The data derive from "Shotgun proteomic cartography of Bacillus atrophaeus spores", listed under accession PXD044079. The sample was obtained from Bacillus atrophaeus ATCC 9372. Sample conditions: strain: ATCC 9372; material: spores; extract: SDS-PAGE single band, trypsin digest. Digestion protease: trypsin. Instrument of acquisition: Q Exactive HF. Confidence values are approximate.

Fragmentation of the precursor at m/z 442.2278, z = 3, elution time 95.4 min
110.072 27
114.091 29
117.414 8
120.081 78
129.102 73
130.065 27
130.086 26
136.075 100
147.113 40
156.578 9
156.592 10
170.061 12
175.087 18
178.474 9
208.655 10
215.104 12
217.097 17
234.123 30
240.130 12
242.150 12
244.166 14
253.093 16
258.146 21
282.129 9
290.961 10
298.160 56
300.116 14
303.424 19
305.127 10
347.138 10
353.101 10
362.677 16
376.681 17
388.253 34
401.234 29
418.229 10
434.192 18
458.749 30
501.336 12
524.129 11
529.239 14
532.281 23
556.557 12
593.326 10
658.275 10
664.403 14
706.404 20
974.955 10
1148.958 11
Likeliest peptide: NFFDHYLLQK (confidence 99%)
Mods: none; Molecular formula: C64H89N15O16; Backbone bonds with an ion: 7 of 9; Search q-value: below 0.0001; Source protein: Choline esterase (BATR1942_07105, A0ABM5LX36); Protein's organism: Bacillus atrophaeus; Observed mass: 1323.662 Da; Residues whose order the peaks leave open: N1-F2, L8-Q9
Peak assignments:
110.072 27 imm(H)
114.091 29 ?
117.414 8 ?
120.081 78 imm(F)
129.102 73 y1-H2O
130.065 27 ?
130.086 26 y1-NH3
136.075 100 imm(Y)
147.113 40 y1
156.578 9 ?
156.592 10 ?
170.061 12 ?
175.087 18 ?
178.474 9 ?
208.655 10 ?
215.104 12 ?
217.097 17 ?
234.123 30 a2
240.130 12 ?
242.150 12 internal-LQ
244.166 14 ?
253.093 16 internal-DH
258.146 21 y2-NH3
282.129 9 ?
290.961 10 ?
298.160 56 ?
300.116 14 ?
303.424 19 ?
305.127 10 ?
347.138 10 ?
353.101 10 ?
362.677 16 ?
376.681 17 ?
388.253 34 y3
401.234 29 y6(2+)
418.229 10 ?
434.192 18 ?
458.749 30 y7(2+)
501.336 12 y4
524.129 11 ?
529.239 14 internal-DHYL
532.281 23 y8(2+)
556.557 12 ?
593.326 10 ?
658.275 10 ?
664.403 14 y5
706.404 20 ?
974.955 10 ?
1148.958 11 ?